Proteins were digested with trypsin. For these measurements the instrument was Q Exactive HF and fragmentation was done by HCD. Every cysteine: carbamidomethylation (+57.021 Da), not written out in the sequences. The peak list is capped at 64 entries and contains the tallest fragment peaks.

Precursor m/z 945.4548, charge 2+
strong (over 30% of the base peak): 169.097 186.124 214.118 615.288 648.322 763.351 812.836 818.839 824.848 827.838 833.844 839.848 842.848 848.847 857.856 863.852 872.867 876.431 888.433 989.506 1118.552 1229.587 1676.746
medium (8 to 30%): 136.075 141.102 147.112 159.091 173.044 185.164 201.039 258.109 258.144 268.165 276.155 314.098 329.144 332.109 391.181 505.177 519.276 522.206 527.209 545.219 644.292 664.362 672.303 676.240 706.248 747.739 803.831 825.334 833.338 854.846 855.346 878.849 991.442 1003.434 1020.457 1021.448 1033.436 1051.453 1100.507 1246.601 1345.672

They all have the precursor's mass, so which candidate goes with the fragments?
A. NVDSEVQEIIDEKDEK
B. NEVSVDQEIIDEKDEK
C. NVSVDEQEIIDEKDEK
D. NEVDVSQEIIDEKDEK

Candidate A. A count of matched b and y ions gives 16 for A, 12 for B, 13 for C and 12 for D.

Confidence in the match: confident, 99%
Fragment assignments: y1 = 147.11; a2 = 186.12; b2 = 214.12; y2-18 = 258.14; y2 = 276.16; internal DSE-18 = 314.10; b3 = 329.14; internal DSE = 332.11; y3 = 391.18; y4 = 519.28; b5-18 = 527.21; b5 = 545.22; y10-17(2+) = 615.29; b6 = 644.29; y5 = 648.32; y6 = 763.35; y7 = 876.43; y15(2+) = 888.43; y8 = 989.51; y9 = 1118.55; y10-17 = 1229.59; y10 = 1246.60; y11 = 1345.67